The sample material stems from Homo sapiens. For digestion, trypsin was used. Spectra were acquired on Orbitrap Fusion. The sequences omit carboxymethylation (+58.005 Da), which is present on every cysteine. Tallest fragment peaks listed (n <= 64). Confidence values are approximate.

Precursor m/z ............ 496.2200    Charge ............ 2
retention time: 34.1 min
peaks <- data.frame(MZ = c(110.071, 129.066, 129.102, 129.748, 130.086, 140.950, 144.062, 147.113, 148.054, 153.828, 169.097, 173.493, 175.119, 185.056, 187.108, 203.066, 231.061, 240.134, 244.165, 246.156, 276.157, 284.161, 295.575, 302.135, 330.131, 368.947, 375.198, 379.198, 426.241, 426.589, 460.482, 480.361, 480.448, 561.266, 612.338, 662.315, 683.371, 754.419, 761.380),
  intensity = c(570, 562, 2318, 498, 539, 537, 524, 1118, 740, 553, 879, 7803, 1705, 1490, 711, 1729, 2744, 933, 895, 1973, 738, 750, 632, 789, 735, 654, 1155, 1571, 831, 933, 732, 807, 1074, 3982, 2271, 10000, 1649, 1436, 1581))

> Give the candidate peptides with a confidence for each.
DDVTGEEAR
Est. probability: 99%

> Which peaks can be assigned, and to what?
175.119: y1, 203.066: a2, 231.061: b2, 246.156: y2, 302.135: a3, 330.131: b3, 375.198: y3, 561.266: y5, 662.315: y6, 761.380: y7

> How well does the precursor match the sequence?
Theoretical m/z = 496.2200, thus error = 0.0 ppm.